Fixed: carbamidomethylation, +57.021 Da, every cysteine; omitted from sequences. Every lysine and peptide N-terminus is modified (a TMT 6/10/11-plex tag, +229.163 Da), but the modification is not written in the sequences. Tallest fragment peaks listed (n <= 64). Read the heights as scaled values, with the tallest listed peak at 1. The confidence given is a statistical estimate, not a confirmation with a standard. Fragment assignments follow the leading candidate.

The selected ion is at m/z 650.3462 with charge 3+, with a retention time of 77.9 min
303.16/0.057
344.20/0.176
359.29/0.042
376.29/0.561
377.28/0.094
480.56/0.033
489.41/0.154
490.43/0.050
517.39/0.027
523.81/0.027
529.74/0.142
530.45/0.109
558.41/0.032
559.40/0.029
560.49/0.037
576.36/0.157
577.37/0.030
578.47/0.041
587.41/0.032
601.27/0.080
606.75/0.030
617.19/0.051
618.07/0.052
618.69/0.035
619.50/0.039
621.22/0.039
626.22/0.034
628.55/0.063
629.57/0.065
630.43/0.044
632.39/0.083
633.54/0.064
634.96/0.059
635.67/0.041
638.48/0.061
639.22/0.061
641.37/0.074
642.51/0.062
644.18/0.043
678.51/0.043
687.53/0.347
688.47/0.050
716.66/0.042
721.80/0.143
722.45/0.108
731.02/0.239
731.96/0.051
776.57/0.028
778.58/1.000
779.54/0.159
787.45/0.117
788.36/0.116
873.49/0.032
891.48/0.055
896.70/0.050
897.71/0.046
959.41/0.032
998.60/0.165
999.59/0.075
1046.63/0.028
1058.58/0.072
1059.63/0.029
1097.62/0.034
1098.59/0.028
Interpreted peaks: y1 +K = 376.29; y2 +L = 489.41; y3 +S = 576.36; y5 +EA = 776.57; y6 +D = 891.48; b7 = 959.41; b8 +V = 1058.58; b8++ = 529.74; b11++ +DEA = 687.53; b12++ +S = 731.02; b13++ +L = 787.45; y1-NH3 = 359.29; y3-H2O = 558.41; y6-H2O = 873.49; b12-H2O++ = 721.80; b13-H2O++ = 778.58; a4 = 632.39; y1 13C = 377.28; y2 13C = 490.43; y3 13C = 577.37; b8 13C = 1059.63
Sequence: AEETQGNVDEASLK
Probability: 0.99
Elemental formula: C76[13C]8H139N19[15N]2O31; Monoisotopic mass: 1948.0155 Da; Precursor error: +0.7 ppm; Matched intensity: 57%; Cleavages seen: 6 of 13; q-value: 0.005; Precursor neutral mass: 1948.017 Da

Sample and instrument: organism=Homo sapiens. The proteins were cleaved with trypsin. Acquired on Orbitrap Fusion with CID. Expect fragment mass errors of up to 0.5 m/z.